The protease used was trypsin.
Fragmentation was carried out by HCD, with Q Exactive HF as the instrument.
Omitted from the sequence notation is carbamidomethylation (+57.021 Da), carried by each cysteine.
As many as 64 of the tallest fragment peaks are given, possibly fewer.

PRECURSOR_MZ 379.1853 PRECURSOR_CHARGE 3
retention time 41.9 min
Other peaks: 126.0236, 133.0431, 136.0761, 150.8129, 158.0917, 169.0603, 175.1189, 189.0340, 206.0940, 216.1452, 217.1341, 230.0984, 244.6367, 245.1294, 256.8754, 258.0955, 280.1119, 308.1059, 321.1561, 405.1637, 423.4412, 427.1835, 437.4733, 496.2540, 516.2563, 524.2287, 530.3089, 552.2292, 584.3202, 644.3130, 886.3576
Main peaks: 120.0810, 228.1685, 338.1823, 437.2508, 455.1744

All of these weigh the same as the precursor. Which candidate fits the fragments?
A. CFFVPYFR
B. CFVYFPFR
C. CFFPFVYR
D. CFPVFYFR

Candidate C. Series b and y, matched ions: 3 for A, 2 for B, 7 for C and 3 for D.

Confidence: almost certain
What each peak is:
| m/z | ion |
|---|---|
| 120.0810 | immonium F |
| 437.2508 | y(3) |
| 338.1823 | y(2) |
| 455.1744 | b(3) |
| 308.1059 | b(2) |
| 175.1189 | y(1) |
| 280.1119 | a(2) |
| 136.0761 | immonium Y |
| 584.3202 | y(4) |
| 552.2292 | b(4) |
| 321.1561 | y(2)-NH3 |
| 217.1341 | internal FP-CO |
| 133.0431 | a(1) |
| 245.1294 | internal FP |
| 524.2287 | a(4) |
| 158.0917 | y(1)-NH3 |
| 427.1835 | a(3) |